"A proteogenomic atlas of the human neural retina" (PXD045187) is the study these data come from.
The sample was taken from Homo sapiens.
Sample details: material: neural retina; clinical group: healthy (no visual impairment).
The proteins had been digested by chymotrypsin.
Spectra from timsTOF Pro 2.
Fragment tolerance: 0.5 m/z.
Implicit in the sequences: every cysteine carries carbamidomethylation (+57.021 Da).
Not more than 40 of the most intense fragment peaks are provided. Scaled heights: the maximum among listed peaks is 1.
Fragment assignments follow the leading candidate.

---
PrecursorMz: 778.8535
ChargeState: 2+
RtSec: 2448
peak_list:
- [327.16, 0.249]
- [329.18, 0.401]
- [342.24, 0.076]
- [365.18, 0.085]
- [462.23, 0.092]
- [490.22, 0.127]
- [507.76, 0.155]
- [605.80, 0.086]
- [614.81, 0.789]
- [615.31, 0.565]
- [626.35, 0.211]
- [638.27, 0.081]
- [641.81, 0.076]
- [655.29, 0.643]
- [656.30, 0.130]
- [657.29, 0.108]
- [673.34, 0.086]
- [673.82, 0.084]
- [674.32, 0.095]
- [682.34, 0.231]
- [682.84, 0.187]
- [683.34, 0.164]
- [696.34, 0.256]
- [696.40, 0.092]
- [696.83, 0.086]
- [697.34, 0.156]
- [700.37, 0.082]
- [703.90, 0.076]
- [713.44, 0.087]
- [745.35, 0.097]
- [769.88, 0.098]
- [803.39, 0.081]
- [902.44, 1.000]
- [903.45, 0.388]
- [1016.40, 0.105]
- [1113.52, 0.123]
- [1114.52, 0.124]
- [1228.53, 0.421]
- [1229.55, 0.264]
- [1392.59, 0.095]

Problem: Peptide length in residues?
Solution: A total of 12 residues.

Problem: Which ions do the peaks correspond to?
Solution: y_2 (329.18) | y_5 (655.29) | b_3 (342.24) | b_5 (626.35) | b_7 (902.44) | b_9 (1113.52) | b_10 (1228.53) | b_10^2 (614.81) | b_11^2 (696.34) | y_5-NH3 (638.27) | p-H2O^2 (769.88) | y_5 13C (656.30) | b_7 13C (903.45) | b_10 13C (1229.55)

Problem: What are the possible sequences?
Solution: VLEFHFEPNDYF, 99%

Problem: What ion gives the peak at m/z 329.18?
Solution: At m/z 329.18: y_2, corresponding to the last 2 residues (YF), charge 1+.

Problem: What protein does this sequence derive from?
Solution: Nucleosome assembly protein 1-like 4 (NAP1L4, Q99733), residues 205 to 216.

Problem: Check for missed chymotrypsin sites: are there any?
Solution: Missed cleavages: 4; C-terminal to L2, F4, F6 and Y11.

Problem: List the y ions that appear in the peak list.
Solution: y2 and y5.